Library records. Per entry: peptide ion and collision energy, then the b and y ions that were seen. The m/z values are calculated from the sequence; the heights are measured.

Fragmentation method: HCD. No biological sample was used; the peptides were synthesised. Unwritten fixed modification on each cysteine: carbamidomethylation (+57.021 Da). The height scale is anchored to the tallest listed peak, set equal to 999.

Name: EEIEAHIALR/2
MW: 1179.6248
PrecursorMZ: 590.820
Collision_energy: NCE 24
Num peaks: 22
175.119 163 y1
259.092 596 b2
288.203 91 y2
305.195 53 y5^2
340.714 120 y6^2
359.240 402 y3
372.177 177 b3
405.235 188 y7^2
461.777 999 y8^2
472.324 344 y4
501.219 122 b4
526.298 224 y9^2
572.256 77 b5
609.383 642 y5
680.420 623 y6
709.315 159 b6
809.463 685 y7
822.399 144 b7
893.436 61 b8
922.547 354 y8
1006.520 70 b9
1051.589 8 y9

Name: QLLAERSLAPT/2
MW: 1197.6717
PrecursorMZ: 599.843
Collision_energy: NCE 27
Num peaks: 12
120.066 42 y1
217.118 999 y2
242.150 154 b2
288.155 97 y3
355.234 64 b3
644.373 38 y6
773.415 104 y7
844.452 295 y8
911.531 107 b8
957.536 495 y9
982.568 641 b9
1070.620 42 y10

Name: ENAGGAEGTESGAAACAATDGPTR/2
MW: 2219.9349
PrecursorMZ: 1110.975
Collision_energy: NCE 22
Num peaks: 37
175.119 98 y1
315.130 61 b3
373.219 70 y3
430.241 919 y4
500.210 143 b6
545.268 383 y5
629.253 342 b7
646.315 778 y6
717.353 465 y7
787.322 88 b9
788.390 475 y8
861.373 159 y18^2
896.892 74 y19^2
916.364 257 b10
925.403 207 y20^2
948.420 898 y9
953.913 696 y21^2
989.432 767 y22^2
1003.396 205 b11
1019.457 999 y10
1046.453 85 y23^2
1090.495 897 y11
1131.455 320 b13
1161.532 252 y12
1202.492 397 b14
1218.553 589 y13
1273.529 383 b15
1305.585 836 y14
1433.560 87 b16
1434.628 421 y15
1504.597 166 b17
1535.675 94 y16
1575.634 299 b18
1592.697 708 y17
1676.682 64 b19
1721.740 265 y18
1791.709 347 b20

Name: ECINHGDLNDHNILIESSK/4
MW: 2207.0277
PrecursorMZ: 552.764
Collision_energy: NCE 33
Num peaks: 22
147.113 404 y1
234.145 384 y2
290.081 132 b2
321.177 855 y3
403.165 33 b3
450.219 779 y4
520.790 232 y9^2
563.304 999 y5
564.616 348 y15^3
602.631 448 y16^3
635.325 251 y11^2
640.325 258 y17^3
653.267 51 b11^2
676.388 819 y6
691.867 199 y12^2
693.669 59 y18^3
710.289 137 b12^2
766.831 47 b13^2
777.892 414 y14^2
789.472 347 y7
846.421 145 y15^2
903.515 332 y8

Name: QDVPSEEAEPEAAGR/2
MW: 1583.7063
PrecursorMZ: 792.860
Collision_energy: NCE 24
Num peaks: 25
175.119 7 y1
232.140 41 y2
244.093 285 b2
303.178 40 y3
343.161 677 b3
374.215 31 y4
440.214 18 b4
503.257 4 y5
527.246 7 b5
600.310 397 y6
621.784 760 y12^2
656.289 25 b6
671.318 174 y13^2
729.353 115 y7
785.331 33 b7
800.390 137 y8
856.368 26 b8
929.432 132 y9
985.411 94 b9
1058.475 47 y10
1145.507 65 y11
1242.560 999 y12
1282.543 12 b12
1341.628 36 y13
1353.580 13 b13

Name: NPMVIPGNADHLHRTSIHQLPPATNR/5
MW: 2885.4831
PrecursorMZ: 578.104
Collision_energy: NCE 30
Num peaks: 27
175.119 51 y1
212.103 114 b2
279.653 140 y5^2
328.180 979 y6^2
343.143 150 b3
390.210 39 y3
442.212 138 b4
461.247 113 y4
517.281 15 y9^2
518.265 11 b14^3
555.296 79 b5
558.299 790 y5
626.678 92 y16^3
630.314 13 b12^2
655.352 999 y6
664.339 54 b18^3
665.021 46 y17^3
688.700 14 y18^3
707.025 48 b19^3
726.714 24 y19^3
745.721 71 y20^3
745.913 17 y13^2
768.436 71 y7
778.072 190 y21^3
896.495 79 y8
939.514 22 y16^2
1299.672 13 b24^2

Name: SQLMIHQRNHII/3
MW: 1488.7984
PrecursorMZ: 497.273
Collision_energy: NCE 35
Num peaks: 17
132.102 297 y1
216.098 999 b2
245.186 142 y2
329.182 177 b3
382.245 32 y3
459.257 389 y7^2
460.222 53 b4
496.288 28 y4
573.307 69 b5
581.319 186 y9^2
623.317 93 b10^2
637.861 201 y10^2
652.389 123 y5
780.448 346 y6
917.506 429 y7
1108.568 36 b9
1161.631 33 y9

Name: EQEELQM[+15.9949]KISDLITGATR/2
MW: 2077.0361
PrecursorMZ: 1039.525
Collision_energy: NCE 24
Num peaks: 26
175.119 259 y1
276.167 123 y2
404.225 163 y4
505.273 572 y5
516.194 107 b4
618.357 155 y6
629.278 177 b5
731.441 999 y7
757.336 112 b6
781.932 248 y14^2
846.453 643 y15^2
846.468 643 y8
904.372 203 b7
910.975 330 y16^2
933.500 876 y9
975.004 358 y17^2
1046.584 652 y10
1145.551 359 b9
1174.679 360 y11
1232.583 102 b10
1321.714 230 y12
1347.610 369 b11
1449.773 180 y13
1460.694 131 b12
1573.778 215 b13
1691.900 90 y15

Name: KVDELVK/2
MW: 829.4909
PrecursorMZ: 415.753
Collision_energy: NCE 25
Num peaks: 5
147.113 999 y1
228.171 40 b2
246.181 532 y2
585.324 349 b5
684.393 143 b6

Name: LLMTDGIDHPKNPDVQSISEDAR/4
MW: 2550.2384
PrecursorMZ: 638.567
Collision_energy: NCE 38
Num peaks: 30
175.119 216 y1
181.095 18 y3^2
227.175 479 b2
246.156 999 y2
358.216 25 b3
361.183 151 y3
490.226 148 y4
577.258 725 y5
592.298 17 b16^3
603.290 13 y16^3
608.794 24 y11^2
631.312 33 b6
690.342 239 y6
729.863 17 y13^2
744.396 54 b7
777.374 624 y7
778.389 260 y14^2
846.919 25 y15^2
859.423 25 b8
904.432 23 y16^2
905.432 252 y8
989.485 31 y18^2
1004.501 133 y9
1046.998 22 y19^2
1097.522 38 y20^2
1119.528 33 y10
1216.580 102 y11
1330.623 34 y12
1458.718 21 y13
1555.771 29 y14

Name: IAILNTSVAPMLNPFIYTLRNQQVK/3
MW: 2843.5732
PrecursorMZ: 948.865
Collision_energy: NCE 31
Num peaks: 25
147.113 67 y1
185.128 481 b2
246.181 54 y2
298.213 656 b3
411.297 85 b4
525.340 67 b5
575.322 36 y9^2
753.925 200 y12^2
772.442 43 y6
810.946 129 y13^2
867.489 104 y14^2
885.526 55 y7
933.009 69 y15^2
981.535 999 y16^2
986.574 86 y8
1017.054 771 y17^2
1066.588 264 y18^2
1110.104 280 y19^2
1149.637 157 y9
1160.628 243 y20^2
1217.649 293 y21^2
1274.191 70 y22^2
1506.843 358 y12
1620.886 113 y13
1962.063 61 y16

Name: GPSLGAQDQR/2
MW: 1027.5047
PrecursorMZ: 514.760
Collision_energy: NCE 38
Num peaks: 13
155.081 317 b2
175.119 137 y1
242.114 452 b3
303.178 721 y2
309.154 8 y5^2
355.198 27 b4
394.206 19 y7^2
418.204 64 y3
546.263 87 y4
617.300 173 y5
674.322 999 y6
787.406 242 y7
874.438 410 y8

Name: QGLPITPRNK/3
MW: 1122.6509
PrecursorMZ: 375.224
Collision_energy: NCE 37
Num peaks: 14
147.113 54 y1
186.087 80 b2
257.658 109 y4^2
261.156 78 y2
299.171 141 b3
308.182 61 y5^2
364.724 14 y6^2
396.224 44 b4
413.251 55 y7^2
417.257 73 y3
514.310 999 y4
615.357 811 y5
728.441 360 y6
825.494 58 y7